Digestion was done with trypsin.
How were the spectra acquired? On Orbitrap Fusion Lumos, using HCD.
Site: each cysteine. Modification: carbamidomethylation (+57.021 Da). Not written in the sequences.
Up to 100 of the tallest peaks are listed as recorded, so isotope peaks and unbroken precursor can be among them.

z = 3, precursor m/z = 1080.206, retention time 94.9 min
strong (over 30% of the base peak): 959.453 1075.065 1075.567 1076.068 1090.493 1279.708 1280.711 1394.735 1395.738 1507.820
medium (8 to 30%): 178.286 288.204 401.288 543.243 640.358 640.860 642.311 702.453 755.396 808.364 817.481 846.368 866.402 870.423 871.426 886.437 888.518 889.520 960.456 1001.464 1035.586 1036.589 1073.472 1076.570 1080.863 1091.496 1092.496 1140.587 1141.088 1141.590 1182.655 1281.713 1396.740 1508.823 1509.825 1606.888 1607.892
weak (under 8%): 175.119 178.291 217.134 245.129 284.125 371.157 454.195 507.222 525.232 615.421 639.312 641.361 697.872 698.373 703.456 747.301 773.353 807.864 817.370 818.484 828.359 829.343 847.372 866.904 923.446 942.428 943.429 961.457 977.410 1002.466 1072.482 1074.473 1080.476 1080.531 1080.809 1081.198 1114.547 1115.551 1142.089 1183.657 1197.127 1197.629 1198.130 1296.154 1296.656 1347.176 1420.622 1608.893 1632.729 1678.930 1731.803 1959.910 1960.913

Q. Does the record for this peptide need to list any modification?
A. Nope.

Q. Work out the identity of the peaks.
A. 175.119 (y_1), 217.134 (internal PF-CO), 245.129 (internal PF), 284.125 (internal PDA), 288.204 (y_2), 371.157 (internal PDAS), 401.288 (y_3), 507.222 (internal DPFF), 543.243 (internal PDASTA), 615.421 (y_5), 640.358 (y_11 2+), 640.860 (y_11 2+ 13C), 641.361 (y_11 2+ 13C2), 697.872 (y_12 2+), 698.373 (y_12 2+ 13C), 702.453 (y_6), 703.456 (y_6 13C), 747.301 (b_7), 817.481 (y_7), 818.484 (y_7 13C), 828.359 (b_8-H2O), 829.343 (b_8-NH3), 846.368 (b_8), 847.372 (b_8 13C), 888.518 (y_8), 889.520 (y_8 13C), 942.428 (b_9-NH3), 943.429 (b_9-NH3 13C), 959.453 (b_9), 960.456 (b_9 13C), 961.457 (b_9 13C2), 1035.586 (y_9), 1036.589 (y_9 13C), 1072.482 (b_10-H2O), 1073.472 (b_10-NH3), 1074.473 (b_10-NH3 13C), 1075.065 (y_20 2+), 1075.567 (y_20 2+ 13C), 1076.068 (y_20 2+ 13C2), 1076.570 (y_20 2+ 13C3), 1090.493 (b_10), 1091.496 (b_10 13C), 1092.496 (b_10 13C2), 1140.587 (y_21 2+), 1141.088 (y_21 2+ 13C), 1141.590 (y_21 2+ 13C2), 1142.089 (y_21 2+ 13C3), 1182.655 (y_10), 1183.657 (y_10 13C), 1197.127 (y_22 2+), 1197.629 (y_22 2+ 13C), 1198.130 (y_22 2+ 13C2), 1279.708 (y_11), 1280.711 (y_11 13C), 1281.713 (y_11 13C2), 1394.735 (y_12), 1395.738 (y_12 13C), 1396.740 (y_12 13C2), 1507.820 (y_13), 1508.823 (y_13 13C), 1509.825 (y_13 13C2), 1606.888 (y_14), 1607.892 (y_14 13C), 1608.893 (y_14 13C2), 1632.729 (b_16), 1731.803 (b_17), 1959.910 (b_19), 1960.913 (b_19 13C)

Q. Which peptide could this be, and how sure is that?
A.
#1 GINESDMVLMPDASTAVIDPFFADSTLIIR	firm

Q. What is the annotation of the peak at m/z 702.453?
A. The peak at m/z 702.453 is y_6: the last 6 residues (STLIIR), charge 1+.

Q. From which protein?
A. Glutamine synthetase (glnA, P0A9C7), residues 60 to 89.

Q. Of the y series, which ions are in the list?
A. y1, y2, y3, y5, y6, y7, y8, y9, y10, y11, y12, y13, y14, y20, y21 and y22.